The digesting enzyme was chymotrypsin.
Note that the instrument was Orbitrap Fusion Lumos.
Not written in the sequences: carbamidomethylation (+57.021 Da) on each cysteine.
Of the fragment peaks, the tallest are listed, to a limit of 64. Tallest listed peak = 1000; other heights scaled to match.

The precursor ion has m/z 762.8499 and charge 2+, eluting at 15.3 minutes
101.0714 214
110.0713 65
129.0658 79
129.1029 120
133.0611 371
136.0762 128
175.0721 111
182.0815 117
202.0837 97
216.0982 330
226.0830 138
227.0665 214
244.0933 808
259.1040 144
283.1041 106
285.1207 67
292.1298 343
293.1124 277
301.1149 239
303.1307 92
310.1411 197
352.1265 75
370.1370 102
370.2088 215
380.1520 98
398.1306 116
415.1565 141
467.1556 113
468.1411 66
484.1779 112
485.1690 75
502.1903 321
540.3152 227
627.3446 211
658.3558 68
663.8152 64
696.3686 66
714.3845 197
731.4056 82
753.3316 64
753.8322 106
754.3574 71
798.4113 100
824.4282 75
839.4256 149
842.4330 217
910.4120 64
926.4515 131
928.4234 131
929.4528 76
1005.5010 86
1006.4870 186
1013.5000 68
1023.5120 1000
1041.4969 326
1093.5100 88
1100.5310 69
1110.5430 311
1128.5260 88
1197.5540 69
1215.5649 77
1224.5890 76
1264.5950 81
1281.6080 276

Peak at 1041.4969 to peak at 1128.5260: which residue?
The peaks are 87.0291 apart, matching serine (S) with residue mass 87.0320.

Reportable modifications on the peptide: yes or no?
Modifications to report: none.

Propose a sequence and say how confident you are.
* DQGNSPSGKGISSQY: 99%

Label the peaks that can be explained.
y(1) 182.0815 | y(2) 310.1411 | y(8) 839.4256 | y(9) 926.4515 | y(10) 1023.5120 | y(11) 1110.5430 | y(12) 1224.5890 | y(13) 1281.6080 | b(2) 244.0933 | b(3) 301.1149 | b(4) 415.1565 | b(5) 502.1903 | b(11) 1041.4969 | b(12) 1128.5260 | b(13) 1215.5649 | y(2)-18 292.1298 | y(2)-17 293.1124 | y(10)-18 1005.5010 | y(10)-17 1006.4870 | y(11)-17 1093.5100 | b(2)-18 226.0830 | b(2)-17 227.0665 | b(3)-18 283.1041 | b(4)-17 398.1306 | b(5)-18 484.1779 | b(13)-18 1197.5540 | a(2) 216.0982 | a(11) 1013.5000 | a(12) 1100.5310 | int SS 175.0721 | int NS 202.0837 | int GNS 259.1040 | int SSQ-18 285.1207 | int SSQ 303.1307 | int PSGK 370.2088 | int PSGKGI 540.3152 | imm Q 101.0714 | imm Y 136.0762

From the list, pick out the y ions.
y1, y2, y8, y9, y10, y11, y12 and y13.

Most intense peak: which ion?
m/z 1023.5120 corresponds to y(10), i.e. the last 10 residues (PSGKGISSQY), charge 1+.